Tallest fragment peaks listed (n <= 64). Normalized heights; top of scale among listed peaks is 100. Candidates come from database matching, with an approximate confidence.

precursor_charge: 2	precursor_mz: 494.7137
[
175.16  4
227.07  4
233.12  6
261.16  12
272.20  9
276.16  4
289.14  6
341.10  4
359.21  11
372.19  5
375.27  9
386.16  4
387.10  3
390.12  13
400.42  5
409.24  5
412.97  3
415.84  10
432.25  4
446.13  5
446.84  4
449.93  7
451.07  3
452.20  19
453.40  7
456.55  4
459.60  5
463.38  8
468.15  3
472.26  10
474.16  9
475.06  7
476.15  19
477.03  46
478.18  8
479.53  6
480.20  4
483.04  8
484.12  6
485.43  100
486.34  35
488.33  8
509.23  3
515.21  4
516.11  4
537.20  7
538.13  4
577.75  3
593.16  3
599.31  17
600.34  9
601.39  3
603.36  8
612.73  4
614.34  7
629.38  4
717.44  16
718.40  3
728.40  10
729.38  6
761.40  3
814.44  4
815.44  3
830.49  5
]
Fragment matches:
175.16  y(1)
289.14  y(2)
452.20  y(3)
599.31  y(4)
728.40  y(5)
261.16  b(2)
390.12  b(3)
537.20  b(4)
814.44  b(6)
272.20  y(2)-NH3
372.19  b(3)-H2O
233.12  a(2)
509.23  a(4)
485.43  precursor-H2O^2
Sequence: M[Dioxidation]PEFYNR [90%]
PTMs: dioxidation on M1; Elemental formula: C43H61N11O14S; Calculated mass: 987.4120 Da; Matched intensity: 37%; Cleavages seen: 5 of 6; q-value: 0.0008; Observed mass: 987.413 Da

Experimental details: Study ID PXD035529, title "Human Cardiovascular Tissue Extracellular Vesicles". The sample: organism: Homo sapiens; material: carotid artery tissue extracellular vesicles. Digestion was done with trypsin. Note that the data were acquired on Orbitrap Fusion Lumos with CID fragmentation. Low-resolution MS/MS; allow 0.5 m/z on fragment masses.